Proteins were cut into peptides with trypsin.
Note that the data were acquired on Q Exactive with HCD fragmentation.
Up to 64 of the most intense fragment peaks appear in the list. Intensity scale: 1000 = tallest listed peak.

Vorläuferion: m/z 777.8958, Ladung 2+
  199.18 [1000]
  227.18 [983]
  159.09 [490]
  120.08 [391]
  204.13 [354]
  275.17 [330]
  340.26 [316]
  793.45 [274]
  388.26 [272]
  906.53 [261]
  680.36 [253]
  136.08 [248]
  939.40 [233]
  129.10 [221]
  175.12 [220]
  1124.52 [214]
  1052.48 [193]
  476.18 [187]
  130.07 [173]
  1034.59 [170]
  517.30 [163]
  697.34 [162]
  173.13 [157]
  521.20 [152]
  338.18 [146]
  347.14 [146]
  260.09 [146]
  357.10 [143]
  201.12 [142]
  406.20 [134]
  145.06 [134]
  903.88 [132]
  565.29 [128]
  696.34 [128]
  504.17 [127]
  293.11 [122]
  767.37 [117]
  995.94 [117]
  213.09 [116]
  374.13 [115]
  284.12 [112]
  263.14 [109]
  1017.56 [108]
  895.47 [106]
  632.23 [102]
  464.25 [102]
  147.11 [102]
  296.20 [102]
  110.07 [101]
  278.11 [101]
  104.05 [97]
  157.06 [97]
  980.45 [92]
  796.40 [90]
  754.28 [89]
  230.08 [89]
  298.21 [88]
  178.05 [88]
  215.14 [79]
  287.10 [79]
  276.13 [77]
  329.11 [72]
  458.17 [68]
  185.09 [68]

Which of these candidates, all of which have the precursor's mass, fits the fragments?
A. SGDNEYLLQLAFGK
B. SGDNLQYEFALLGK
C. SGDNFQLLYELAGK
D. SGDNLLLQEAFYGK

The answer is SGDNFQLLYELAGK, option C. Matched fragment ions of the b and y series: 5 for A, 5 for B, 13 for C and 5 for D.

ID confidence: very high
Fragment ions: {"Imm-F": 120.08, "y(1)-H2O": 129.10, "Imm-Y": 136.08, "b(2)": 145.06, "y(1)": 147.11, "y(2)": 204.13, "b(3)": 260.09, "y(3)": 275.17, "internal GDN": 287.10, "b(4)-NH3": 357.10, "b(4)": 374.13, "y(4)": 388.26, "internal LYE": 406.20, "b(5)-NH3": 504.17, "y(5)": 517.30, "b(5)": 521.20, "b(6)-NH3": 632.23, "y(6)": 680.36, "y(7)": 793.45, "y(8)": 906.53, "y(9)-NH3": 1017.56, "y(9)": 1034.59}